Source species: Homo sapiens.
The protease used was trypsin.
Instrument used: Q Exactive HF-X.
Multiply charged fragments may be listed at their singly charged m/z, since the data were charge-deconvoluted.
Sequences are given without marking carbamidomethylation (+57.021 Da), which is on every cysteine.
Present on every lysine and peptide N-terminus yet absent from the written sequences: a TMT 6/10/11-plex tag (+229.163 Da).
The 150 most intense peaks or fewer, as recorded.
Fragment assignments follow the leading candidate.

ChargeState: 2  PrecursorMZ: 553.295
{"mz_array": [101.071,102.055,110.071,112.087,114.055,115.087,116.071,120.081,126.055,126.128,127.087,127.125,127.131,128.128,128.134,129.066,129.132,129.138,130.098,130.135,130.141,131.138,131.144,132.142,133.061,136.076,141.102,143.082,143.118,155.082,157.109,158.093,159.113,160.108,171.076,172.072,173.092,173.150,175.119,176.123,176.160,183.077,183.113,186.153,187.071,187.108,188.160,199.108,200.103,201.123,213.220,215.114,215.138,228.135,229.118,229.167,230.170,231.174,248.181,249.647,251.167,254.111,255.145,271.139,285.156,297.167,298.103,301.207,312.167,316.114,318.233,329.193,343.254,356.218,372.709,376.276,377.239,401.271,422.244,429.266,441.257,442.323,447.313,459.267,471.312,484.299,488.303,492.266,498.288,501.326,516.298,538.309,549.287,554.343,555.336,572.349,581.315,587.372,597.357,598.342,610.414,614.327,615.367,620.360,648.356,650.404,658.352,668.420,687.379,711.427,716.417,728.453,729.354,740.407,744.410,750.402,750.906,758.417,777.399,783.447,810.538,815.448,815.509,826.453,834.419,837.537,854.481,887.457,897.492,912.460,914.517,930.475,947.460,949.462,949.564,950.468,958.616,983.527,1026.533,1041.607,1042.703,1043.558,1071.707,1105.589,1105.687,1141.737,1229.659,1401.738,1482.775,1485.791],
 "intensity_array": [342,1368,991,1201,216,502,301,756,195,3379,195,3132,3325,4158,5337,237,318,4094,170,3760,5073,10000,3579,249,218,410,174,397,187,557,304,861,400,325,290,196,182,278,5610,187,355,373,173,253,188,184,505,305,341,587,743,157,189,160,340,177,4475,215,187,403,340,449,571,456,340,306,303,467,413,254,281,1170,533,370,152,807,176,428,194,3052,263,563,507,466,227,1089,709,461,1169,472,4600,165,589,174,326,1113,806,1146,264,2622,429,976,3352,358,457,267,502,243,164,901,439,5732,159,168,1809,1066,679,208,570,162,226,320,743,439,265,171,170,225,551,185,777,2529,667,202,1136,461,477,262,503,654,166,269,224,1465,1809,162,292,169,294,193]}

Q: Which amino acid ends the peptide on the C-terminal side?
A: R, that is, arginine.

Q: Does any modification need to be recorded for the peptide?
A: The answer is no.

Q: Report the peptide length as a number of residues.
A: Peptide length = 8 residues.

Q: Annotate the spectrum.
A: 131.138 reporter ion | 175.119 y1 | 128.134 reporter ion | 130.141 reporter ion | 230.170 whole tag | 128.128 reporter ion | 129.138 reporter ion | 130.135 reporter ion | 131.144 reporter ion | 126.128 reporter ion | 127.131 reporter ion | 127.125 reporter ion | 1105.589 prec | 102.055 imm. E | 112.087 imm. R-NH3 | 329.193 y3 | 614.327 y6 | 158.093 y1-NH3 | 120.081 imm. F | 549.287 b3 | 255.145 y2-NH3 | 777.399 b5 | 492.266 b2 | 648.356 b4 | 312.167 y3-NH3 | 620.360 a4 | 129.132 reporter ion | 157.109 y1-H2O | 834.419 b6 | 132.142 reporter ion M+1 | 231.174 whole tag M+1 | 176.123 y1 M+1 | 377.239 b1 | 729.354 y7

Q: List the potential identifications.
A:
- FDGVEGPR | probable, 95%

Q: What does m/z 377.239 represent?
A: Peak m/z 377.239 -> b1: the first residue (F), charge 1+.

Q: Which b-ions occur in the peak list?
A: b1, b2, b3, b4, b5 and b6.